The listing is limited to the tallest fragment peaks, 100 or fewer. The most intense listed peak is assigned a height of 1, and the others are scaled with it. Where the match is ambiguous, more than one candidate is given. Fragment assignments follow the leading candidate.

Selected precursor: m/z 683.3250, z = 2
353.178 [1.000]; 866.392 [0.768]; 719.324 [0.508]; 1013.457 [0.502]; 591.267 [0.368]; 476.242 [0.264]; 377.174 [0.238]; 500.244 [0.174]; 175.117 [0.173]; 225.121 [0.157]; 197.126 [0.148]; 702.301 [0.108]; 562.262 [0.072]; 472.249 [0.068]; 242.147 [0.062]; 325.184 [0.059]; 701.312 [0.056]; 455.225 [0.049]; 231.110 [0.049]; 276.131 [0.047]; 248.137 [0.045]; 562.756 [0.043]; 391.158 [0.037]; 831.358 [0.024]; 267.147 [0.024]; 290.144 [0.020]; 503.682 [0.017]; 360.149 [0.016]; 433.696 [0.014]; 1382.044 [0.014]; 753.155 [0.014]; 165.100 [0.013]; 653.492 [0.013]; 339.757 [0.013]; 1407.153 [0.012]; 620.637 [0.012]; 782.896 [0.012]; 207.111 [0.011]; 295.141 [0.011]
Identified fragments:
mz,ion
175.117,y1
290.144,y2
377.174,y3
476.242,y4
591.267,y5
719.324,y6
866.392,y7
433.696,y7(2+)
1013.457,y8
225.121,b2
353.178,b3
500.244,b4
360.149,y3-17
701.312,y6-18
702.301,y6-17
562.262,y9-18(2+)
207.111,b2-18
197.126,a2
325.184,a3
472.249,a4
242.147,LQ internal
248.137,QF-28 internal
267.147,FF-28 internal
276.131,QF internal
295.141,FF internal
391.158,FQD internal
Candidates:
1. [Gln->pyro-Glu]-QLQFFQDVSDR - 99%
PTMs: cyclisation to pyroglutamate on the N-terminus; Molecular formula: C61H88N16O20; Error: -0.5 ppm; Source protein: Serine/threonine-protein kinase/endoribonuclease IRE1 (ERN1, O75460); Position in protein: 838-848; Taxon: Homo sapiens; Observed mass: 1364.635 Da

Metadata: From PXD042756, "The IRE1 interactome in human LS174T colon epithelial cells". Sample: Homo sapiens. Conditions of this sample: strain: LS174T; material: colon epithelial cell line. Proteins were digested with trypsin. Analysis was carried out on Q Exactive. Charge deconvolution was applied to those fragments whose charge was readable.